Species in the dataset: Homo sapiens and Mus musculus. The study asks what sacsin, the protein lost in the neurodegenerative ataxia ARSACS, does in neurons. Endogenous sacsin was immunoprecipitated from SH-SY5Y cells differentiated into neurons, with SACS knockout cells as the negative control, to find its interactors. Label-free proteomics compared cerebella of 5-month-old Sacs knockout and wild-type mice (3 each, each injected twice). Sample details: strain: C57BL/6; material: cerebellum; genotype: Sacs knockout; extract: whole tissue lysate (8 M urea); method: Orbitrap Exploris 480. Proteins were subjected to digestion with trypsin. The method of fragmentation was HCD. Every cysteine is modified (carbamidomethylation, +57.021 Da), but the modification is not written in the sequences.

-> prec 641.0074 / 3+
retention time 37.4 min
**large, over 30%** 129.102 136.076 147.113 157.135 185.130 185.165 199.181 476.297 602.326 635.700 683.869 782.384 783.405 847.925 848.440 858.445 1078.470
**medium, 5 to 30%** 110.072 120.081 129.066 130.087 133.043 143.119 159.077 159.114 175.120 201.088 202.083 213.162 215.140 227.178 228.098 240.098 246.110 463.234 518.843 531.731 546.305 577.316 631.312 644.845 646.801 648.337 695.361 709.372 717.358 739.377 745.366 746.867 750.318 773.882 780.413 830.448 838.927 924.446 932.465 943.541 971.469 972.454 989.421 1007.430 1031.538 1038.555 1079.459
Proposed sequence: LLEAQAGTGHIIDPATSAR - fairly high
Mods: none; Theoretical neutral mass: 1920.0065 Da; Explained intensity: 30%; Cleavages seen: 9 of 18; Precursor neutral mass: 1920.000 Da; Peptide ends: one end was not made by the enzyme
Peak labels:
ion	m/z
y1	175.120
y6	602.326
y7	717.358
y8	830.448
y9	943.541
y13(2+)	648.337
y14(2+)	683.869
y16(2+)	783.405
y17(2+)	847.925
b2	227.178
b11(2+)	546.305
y15-NH3(2+)	739.377
y17-H2O(2+)	838.927
a2	199.181
Imm-H	110.072